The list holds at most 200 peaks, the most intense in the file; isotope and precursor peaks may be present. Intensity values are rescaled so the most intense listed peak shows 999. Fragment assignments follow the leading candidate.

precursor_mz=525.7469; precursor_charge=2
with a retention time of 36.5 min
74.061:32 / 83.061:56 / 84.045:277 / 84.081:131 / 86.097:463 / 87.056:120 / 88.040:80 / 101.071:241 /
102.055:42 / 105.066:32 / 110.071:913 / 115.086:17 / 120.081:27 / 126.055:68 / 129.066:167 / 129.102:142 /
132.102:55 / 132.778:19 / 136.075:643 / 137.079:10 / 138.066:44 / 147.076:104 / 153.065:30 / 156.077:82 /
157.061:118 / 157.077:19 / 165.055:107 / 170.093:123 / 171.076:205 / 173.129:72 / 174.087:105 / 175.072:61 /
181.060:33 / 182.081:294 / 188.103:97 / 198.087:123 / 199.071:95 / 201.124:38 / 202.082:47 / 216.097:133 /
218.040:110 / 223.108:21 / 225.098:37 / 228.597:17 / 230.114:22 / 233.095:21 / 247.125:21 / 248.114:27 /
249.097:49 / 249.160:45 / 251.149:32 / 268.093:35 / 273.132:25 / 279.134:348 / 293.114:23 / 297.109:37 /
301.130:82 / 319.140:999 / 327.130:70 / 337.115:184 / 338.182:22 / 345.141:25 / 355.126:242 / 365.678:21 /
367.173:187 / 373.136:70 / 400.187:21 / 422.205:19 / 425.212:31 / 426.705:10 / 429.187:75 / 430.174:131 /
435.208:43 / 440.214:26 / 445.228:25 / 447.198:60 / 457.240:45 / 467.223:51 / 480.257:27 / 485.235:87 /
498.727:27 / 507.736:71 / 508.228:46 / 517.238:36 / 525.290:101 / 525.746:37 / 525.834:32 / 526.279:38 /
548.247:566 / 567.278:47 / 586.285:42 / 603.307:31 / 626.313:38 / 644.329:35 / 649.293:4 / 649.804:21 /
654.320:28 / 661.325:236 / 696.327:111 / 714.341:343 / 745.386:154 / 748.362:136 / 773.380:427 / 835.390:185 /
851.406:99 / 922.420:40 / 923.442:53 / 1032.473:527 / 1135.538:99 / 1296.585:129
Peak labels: 319.140 [y2+]; 110.071 [imm(H)]; 136.075 [imm(Y)]; 548.247 [y4+]; 86.097 [imm(L/I)]; 714.341 [b7-H2O+]; 182.081 [y1+]; 84.045 [imm(Q-NH3)]; 101.071 [a1+]; 661.325 [y5+]; 367.173 [int TQH]; 835.390 [y7+]; 748.362 [y6+]; 216.097 [b2+]; 430.174 [y3-NH3+]; 198.087 [b2-H2O+]; 157.061 [int SS-H2O]; 147.076 [int SS-CO]; 851.406 [b8-H2O+]; 188.103 [a2+]; 199.071 [b2-NH3+]; 485.235 [b5-H2O+]; 301.130 [y2-H2O+]; 429.187 [y3-H2O+]; 173.129 [int SL-CO]; 373.136 [b4-NH3+]; 175.072 [int SS]; 447.198 [y3+]; 435.208 [b8++]; 586.285 [b6-H2O+]; 922.420 [y8+]; 201.124 [int SL]; 525.746 [p++]; 517.238 [p-NH3++]; 74.061 [imm(T)]; 480.257 [int LTQH]; 230.114 [int TQ]; 365.678 [y6-H2O++]; 137.079 [imm(Y) M+1]
Match: QSSSLTQHY 99%
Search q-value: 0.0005
Organism: Homo sapiens
Neutral mass: 1049.479 Da

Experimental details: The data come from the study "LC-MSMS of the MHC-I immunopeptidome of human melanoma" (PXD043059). Sample organism: Homo sapiens. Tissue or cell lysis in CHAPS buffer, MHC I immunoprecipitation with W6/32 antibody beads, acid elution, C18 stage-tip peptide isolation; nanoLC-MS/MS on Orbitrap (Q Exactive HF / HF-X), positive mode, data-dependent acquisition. Sample conditions: extract: MHC class I immunoprecipitated peptides. No protease was used to prepare these peptides.